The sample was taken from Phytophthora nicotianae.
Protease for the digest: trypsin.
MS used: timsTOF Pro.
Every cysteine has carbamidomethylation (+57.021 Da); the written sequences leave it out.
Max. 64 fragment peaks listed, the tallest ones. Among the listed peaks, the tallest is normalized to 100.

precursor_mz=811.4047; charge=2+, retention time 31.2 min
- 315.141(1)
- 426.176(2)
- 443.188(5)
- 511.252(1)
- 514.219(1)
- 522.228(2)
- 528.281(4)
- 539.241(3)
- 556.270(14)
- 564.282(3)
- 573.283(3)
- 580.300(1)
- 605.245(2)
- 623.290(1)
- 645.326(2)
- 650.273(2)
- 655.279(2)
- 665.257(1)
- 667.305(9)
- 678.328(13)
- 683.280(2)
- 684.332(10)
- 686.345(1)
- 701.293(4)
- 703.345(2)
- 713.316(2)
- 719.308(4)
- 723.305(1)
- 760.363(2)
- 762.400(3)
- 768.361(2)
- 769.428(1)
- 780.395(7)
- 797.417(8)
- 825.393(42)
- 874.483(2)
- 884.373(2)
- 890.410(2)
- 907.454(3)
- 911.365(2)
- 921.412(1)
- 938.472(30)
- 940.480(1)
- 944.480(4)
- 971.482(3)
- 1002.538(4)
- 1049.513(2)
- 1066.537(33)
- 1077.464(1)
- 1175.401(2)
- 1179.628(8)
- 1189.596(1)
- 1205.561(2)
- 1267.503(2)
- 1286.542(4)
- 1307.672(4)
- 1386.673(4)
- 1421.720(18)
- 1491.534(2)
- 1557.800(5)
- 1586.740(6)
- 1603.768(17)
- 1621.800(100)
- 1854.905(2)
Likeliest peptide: AENQLQIFNM(ox)ELR
Certainty: 99%
Molecular formula: C69H112N20O23S
Calculated monoisotopic mass: 1620.7930 Da
Bonds covered: 9 of 12
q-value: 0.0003
Measured neutral mass: 1620.795 Da
Residues the ladder does not order: A1-E2, E11-R13
Annotated peaks:
| m/z | ion |
|---|---|
| 564.282 | y4+ |
| 678.328 | y5+ |
| 825.393 | y6+ |
| 938.472 | y7+ |
| 1066.537 | y8+ |
| 1179.628 | y9+ |
| 1307.672 | y10+ |
| 1421.720 | y11+ |
| 443.188 | b4+ |
| 556.270 | b5+ |
| 684.332 | b6+ |
| 797.417 | b7+ |
| 944.480 | b8+ |
| 1205.561 | b10+ |
| 874.483 | y7-CH4SO+ |
| 1002.538 | y8-CH4SO+ |
| 1049.513 | y8-NH3+ |
| 539.241 | b5-NH3+ |
| 667.305 | b6-NH3+ |
| 780.395 | b7-NH3+ |
| 528.281 | a5+ |
| 1621.800 | precursor+ |